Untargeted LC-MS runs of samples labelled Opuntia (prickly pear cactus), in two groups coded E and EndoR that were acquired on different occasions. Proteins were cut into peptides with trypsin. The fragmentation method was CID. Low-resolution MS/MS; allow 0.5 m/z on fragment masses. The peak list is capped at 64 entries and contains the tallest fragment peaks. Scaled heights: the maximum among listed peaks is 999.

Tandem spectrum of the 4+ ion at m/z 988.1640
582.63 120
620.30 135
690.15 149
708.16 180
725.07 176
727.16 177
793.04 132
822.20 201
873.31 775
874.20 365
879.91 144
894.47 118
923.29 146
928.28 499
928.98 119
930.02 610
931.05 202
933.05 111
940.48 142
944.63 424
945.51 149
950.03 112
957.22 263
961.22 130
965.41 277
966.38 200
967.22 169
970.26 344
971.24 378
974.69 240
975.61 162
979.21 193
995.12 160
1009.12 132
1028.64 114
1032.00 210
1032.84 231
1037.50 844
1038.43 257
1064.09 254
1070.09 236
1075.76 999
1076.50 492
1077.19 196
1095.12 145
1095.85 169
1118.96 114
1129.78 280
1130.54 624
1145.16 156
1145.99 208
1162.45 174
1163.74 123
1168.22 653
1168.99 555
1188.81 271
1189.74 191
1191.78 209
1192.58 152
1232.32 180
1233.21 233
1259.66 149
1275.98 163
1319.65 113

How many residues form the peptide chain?
38 residues long.

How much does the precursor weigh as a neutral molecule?
Neutral mass: 3948.627 Da; formula: (m/z − 1.00728) × 4.

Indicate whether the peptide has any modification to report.
None.

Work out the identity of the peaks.
1075.76: y31³⁺
1037.50: b23-H2O²⁺ or y18²⁺
1168.22: y33³⁺ or b12
1130.54: y32³⁺ or b34³⁺
930.02: b20-H2O²⁺ or y15²⁺
928.28: y26³⁺
822.20: b8-NH3 or y22³⁺
1275.98: y23²⁺
690.15: y5
1095.12: y19²⁺
1009.12: y17²⁺
1319.65: y24²⁺

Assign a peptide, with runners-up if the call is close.
SSSDANYNQGGSGSSSSSTDGSAIGQQQDHPHQQEEER
Estimated confidence: 0.99